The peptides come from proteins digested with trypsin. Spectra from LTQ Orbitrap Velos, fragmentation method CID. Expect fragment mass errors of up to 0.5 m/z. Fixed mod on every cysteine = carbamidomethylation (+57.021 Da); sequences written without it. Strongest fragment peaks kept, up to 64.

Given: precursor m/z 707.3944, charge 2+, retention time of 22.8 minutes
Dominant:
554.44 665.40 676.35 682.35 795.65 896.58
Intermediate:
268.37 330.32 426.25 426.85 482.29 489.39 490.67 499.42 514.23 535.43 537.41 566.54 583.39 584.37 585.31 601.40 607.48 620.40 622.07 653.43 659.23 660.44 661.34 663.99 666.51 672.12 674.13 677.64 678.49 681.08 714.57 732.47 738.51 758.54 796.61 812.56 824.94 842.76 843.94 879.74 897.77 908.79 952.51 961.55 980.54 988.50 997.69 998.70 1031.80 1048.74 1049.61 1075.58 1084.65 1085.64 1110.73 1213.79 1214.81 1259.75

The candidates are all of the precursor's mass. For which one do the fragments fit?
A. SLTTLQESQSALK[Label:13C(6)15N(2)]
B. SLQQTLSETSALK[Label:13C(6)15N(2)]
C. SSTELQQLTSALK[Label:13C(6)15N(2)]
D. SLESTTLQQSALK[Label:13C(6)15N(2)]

D, peptide SLESTTLQQSALK[Label:13C(6)15N(2)]. Totals of matched b and y ions: 9 for A, 10 for B, 8 for C and 17 for D.

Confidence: 0.99
Explained peaks: 268.37: y2, 426.25: y4, 554.44: y5, 682.35: y6, 795.65: y7, 896.58: y8, 997.69: y9, 499.42: y9^2, 1084.65: y10, 1213.79: y11, 607.48: y11^2, 663.99: y12^2, 330.32: b3, 732.47: b7, 988.50: b9, 1075.58: b10, 1259.75: b12, 537.41: y5-17, 601.40: b6-18, 714.57: b7-18, 796.61: y7+i, 897.77: y8+i, 998.70: y9+i, 1085.64: y10+i, 1214.81: y11+i